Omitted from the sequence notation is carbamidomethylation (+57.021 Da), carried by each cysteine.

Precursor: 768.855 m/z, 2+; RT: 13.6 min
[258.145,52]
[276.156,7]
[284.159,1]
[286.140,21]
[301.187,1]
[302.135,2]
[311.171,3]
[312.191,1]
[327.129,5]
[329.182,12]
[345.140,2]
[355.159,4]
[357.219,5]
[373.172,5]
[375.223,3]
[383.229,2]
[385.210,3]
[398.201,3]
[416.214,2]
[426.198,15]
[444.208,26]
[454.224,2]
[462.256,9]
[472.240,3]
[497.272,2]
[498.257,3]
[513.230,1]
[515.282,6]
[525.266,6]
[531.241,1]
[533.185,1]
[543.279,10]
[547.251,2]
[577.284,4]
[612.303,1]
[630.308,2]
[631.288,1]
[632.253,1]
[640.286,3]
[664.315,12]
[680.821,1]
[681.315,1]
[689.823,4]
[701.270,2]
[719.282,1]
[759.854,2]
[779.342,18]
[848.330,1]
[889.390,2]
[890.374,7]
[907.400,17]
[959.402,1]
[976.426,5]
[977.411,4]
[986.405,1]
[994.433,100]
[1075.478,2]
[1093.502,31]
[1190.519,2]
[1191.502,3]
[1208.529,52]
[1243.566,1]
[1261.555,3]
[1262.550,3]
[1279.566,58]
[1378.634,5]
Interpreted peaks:
- y9+, 994.433
- y12+, 1279.566
- y11+, 1208.529
- b3+, 258.145
- y10+, 1093.502
- b5+, 444.208
- int VAD, 286.140
- y7+, 779.342
- y8+, 907.400
- b5-H2O+, 426.198
- b4+, 329.182
- y6+, 664.315
- b6+, 543.279
- y4+, 462.256
- y2+, 276.156
- y8-NH3+, 890.374
- a6+, 515.282
- b6-H2O+, 525.266
- int ADVS, 373.172
- y9-H2O+, 976.426
- y13+, 1378.634
- y9-NH3+, 977.411
- y5+, 577.284
- y13++, 689.823
- y11-NH3+, 1191.502
- y12-NH3+, 1262.550
- y3+, 375.223
- y12++, 640.286
- b13+, 1261.555
- b4-H2O+, 311.171
- int VADV, 385.210
- b7+, 630.308
- y10++, 547.251
- y8-H2O+, 889.390
- parent-H2O++, 759.854
- y11-H2O+, 1190.519
- a5+, 416.214
- int DVS, 302.135
- a4+, 301.187
- y13-H2O++, 680.821
- b7-H2O+, 612.303
Candidates, best first:
- SAVADVSQDSDSVEK - 0.99
Mods: none; Monoisotopic mass: 1535.6951 Da; Share of listed intensity explained: 92%; Bond coverage: 12 of 14; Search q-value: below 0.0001; Source protein: histidine kinase (MXAN_4640, Q1D3G7); Taxon: Myxococcus xanthus

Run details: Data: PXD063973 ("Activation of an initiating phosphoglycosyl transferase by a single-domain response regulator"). Sample species: Myxococcus xanthus DK 1622. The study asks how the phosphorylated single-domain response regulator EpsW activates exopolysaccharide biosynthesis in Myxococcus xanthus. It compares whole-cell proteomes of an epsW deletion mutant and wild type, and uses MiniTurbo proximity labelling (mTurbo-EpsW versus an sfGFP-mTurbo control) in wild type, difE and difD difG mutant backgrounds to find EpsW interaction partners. Sample details: strain: DK1622 background; material: cells. Digestion: trypsin. How were the spectra acquired? On Orbitrap Exploris 480, using HCD.